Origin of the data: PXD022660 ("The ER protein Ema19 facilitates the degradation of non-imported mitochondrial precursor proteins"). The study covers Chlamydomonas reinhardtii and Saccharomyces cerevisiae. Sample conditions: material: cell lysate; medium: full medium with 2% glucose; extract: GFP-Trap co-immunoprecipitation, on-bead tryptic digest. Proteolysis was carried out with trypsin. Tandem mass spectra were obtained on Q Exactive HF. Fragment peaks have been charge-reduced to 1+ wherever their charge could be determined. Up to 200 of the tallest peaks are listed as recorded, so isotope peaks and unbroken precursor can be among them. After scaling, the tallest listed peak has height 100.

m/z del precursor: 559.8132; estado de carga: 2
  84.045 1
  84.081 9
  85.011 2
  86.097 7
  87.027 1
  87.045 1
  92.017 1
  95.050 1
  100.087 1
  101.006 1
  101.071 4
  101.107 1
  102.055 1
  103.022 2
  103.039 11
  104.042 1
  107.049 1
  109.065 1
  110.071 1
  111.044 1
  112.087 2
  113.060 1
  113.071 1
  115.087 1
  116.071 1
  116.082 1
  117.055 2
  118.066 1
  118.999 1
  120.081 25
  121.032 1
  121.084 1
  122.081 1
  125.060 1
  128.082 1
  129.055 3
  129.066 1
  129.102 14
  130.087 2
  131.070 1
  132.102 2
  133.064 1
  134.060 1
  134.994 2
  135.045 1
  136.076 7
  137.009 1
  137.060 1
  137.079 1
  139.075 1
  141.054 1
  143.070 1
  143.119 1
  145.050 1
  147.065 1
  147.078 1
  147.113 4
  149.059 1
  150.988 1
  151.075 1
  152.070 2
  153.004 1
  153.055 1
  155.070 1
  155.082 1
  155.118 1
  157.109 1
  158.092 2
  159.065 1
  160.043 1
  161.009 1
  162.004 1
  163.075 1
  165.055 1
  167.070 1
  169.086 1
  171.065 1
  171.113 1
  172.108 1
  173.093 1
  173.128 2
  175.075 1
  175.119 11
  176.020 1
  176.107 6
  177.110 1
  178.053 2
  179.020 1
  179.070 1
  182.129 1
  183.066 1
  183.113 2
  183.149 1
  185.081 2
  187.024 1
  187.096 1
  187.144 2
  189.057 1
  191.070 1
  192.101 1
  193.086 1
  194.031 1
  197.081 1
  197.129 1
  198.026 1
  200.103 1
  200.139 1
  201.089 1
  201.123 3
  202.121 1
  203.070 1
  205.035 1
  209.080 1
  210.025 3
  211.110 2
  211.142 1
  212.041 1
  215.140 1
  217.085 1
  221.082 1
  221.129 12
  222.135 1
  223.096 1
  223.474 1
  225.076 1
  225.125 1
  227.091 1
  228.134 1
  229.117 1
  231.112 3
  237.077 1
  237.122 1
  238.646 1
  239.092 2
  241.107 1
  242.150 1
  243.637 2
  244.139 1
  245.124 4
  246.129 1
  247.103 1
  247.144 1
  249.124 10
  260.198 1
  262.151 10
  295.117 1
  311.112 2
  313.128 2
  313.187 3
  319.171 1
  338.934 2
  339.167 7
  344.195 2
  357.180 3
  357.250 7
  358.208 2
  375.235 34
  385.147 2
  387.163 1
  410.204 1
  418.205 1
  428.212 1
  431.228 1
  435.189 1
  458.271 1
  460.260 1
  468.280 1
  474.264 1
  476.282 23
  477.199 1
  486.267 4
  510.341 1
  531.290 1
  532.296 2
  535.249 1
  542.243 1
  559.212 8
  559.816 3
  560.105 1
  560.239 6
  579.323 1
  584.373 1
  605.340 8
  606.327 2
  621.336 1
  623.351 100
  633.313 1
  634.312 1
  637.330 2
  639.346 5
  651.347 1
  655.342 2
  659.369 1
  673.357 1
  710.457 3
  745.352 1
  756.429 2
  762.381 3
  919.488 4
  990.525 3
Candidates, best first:
1) KAYGDVQPLK, 0.90
Elemental formula: C51H83N13O15; Theoretical neutral mass: 1117.6132 Da; Precursor mass error: -1.2 ppm; Matched intensity: 16%; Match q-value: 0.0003; Taxon: Saccharomyces cerevisiae
Peak assignments: 84.045 -> immonium Q-NH3, 84.081 -> immonium K-NH3, 86.097 -> immonium L/I, 101.071 -> immonium Q, 101.107 -> a1, 129.102 -> y1-H2O, 130.087 -> y1-NH3, 136.076 -> immonium Y, 137.079 -> immonium Y iso1, 147.113 -> y1, 182.129 -> b2-H2O, 183.113 -> b2-NH3, 200.139 -> b2, 260.198 -> y2, 357.250 -> y3, 468.280 -> y4-NH3, 535.249 -> b5, 559.816 -> precursor++, 584.373 -> y5, 606.327 -> a6, 634.312 -> b6, 745.352 -> b7-NH3, 756.429 -> y7, 762.381 -> b7, 919.488 -> y8, 990.525 -> y9